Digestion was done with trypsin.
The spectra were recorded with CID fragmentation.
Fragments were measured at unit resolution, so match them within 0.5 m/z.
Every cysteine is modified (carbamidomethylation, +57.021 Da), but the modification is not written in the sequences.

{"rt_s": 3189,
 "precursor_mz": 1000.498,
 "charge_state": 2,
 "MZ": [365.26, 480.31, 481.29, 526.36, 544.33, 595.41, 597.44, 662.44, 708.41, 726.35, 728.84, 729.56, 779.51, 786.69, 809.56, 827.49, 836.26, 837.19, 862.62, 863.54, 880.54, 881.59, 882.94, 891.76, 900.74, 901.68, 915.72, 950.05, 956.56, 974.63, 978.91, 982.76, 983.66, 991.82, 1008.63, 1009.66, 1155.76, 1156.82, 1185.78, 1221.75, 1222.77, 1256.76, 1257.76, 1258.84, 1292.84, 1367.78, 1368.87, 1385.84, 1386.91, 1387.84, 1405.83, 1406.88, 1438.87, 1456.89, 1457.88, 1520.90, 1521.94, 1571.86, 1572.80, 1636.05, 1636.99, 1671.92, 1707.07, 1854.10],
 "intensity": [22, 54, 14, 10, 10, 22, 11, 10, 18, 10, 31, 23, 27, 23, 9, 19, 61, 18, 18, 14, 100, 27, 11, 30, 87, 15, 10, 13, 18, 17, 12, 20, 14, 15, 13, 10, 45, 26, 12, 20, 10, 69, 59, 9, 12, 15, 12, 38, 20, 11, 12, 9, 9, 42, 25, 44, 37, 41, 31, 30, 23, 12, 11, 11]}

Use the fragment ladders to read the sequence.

The precursor is at m/z 1000.498, its charge is 2+, and its neutral mass is 1998.981 Da.

y series, read from the C-terminus, starting from water plus a proton (19.018):
y(n) 365.26: +346.24 = maybe C(+57.02) + W; order not shown
y(n) 480.31: +115.05 = D
y(n) 595.41: +115.10 = D
y(n) 708.41: +113.00 = L/I
y(n) 779.51: +71.10 = A
y(n) 880.54: +101.03 = T
y(n) 1008.63: +128.09 = K/Q
y(n) 1155.76: +147.13 = F
y(n) 1256.76: +101.00 = T
y(n) 1385.84: +129.08 = E
y(n) 1456.89: +71.05 = A
y(n) 1571.86: +114.97 = D
MH+ minus the last y ion: 428.13 = an unread stretch

The b ladder begins at 1.007 (a proton) and is read from the N-terminus:
b(n) 544.33: +543.32 = an unread stretch
b(n) 1221.75: +677.42 = an unread stretch
b(n) 1292.84: +71.09 = A
b(n) 1405.83: +112.99 = L/I
b(n) 1520.90: +115.07 = D
b(n) 1707.07: +186.17 = maybe W, or A + D, or E + G, or S + V; order not shown
b(n) 1854.10: +147.03 = F
What is left from the last b ion to MH+ less water: 127.88 = K/Q

From b 1707.07, y 365.26 and the neutral mass: 71.33 = A

The steps fix [428.13 Da]DAETF(K/Q)TALDDAF(K/Q), where a mass stands for residues that they leave open. Leu and Ile weigh the same, so both are written L.

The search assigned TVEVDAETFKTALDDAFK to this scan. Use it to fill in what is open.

428.13 Da is TVEV, whose residues add up to 428.227.
Whole peptide: calculated 1998.979 Da, measured 1998.981.

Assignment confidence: very strong
Peak identities: 365.26 y3 | 480.31 y4 | 595.41 y5 | 708.41 y6 | 779.51 y7 | 880.54 y8 | 1008.63 y9 | 1155.76 y10 | 1256.76 y11 | 1385.84 y12 | 1456.89 y13 | 728.84 y13++ | 1571.86 y14 | 786.69 y14++ | 836.26 y15++ | 900.74 y16++ | 950.05 y17++ | 544.33 b5 | 1221.75 b11 | 1292.84 b12 | 1405.83 b13 | 1520.90 b14 | 1707.07 b16 | 1854.10 b17 | 862.62 y8-H2O | 1367.78 y12-H2O | 1438.87 y13-H2O | 891.76 y16-H2O++ | 526.36 b5-H2O | 597.44 b6-H2O | 726.35 b7-H2O | 827.49 b8-H2O | 974.63 b9-H2O | 991.82 precursor-H2O++ | 481.29 y4 isotope | 881.59 y8 isotope | 1009.66 y9 isotope | 1156.82 y10 isotope | 1222.77 b11 isotope | 1257.76 y11 isotope | 1368.87 y12-H2O isotope | 1386.91 y12 isotope | 1406.88 b13 isotope | 1457.88 y13 isotope | 1521.94 b14 isotope | 1572.80 y14 isotope